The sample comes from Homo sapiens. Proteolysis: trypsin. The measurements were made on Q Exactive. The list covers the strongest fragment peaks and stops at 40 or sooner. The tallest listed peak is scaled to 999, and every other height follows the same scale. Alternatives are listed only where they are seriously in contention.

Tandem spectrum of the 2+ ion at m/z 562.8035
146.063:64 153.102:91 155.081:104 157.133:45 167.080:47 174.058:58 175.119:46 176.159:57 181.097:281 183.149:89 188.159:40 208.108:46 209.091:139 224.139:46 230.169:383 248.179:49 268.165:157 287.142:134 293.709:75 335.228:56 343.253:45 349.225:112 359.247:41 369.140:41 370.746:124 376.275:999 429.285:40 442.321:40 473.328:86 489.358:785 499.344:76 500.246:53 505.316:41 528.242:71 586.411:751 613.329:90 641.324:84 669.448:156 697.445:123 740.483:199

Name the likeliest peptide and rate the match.
[Acetyl]-MIAT[Phospho]PLK[TMT6plex]
Conf.: 0.99
Lower-ranked matches: none

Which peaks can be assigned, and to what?
376.275  y1 +K[TMT6plex]
489.358  y2 +L
586.411  y3 +P
174.058  b1 +[Acetyl]-M
287.142  b2 +I
359.247  y1-NH3
669.448  y4-H3PO4
335.228  y4-H3PO4^2+
740.483  y5-H3PO4
370.746  y5-H3PO4^2+
146.063  a1
230.169  tag ion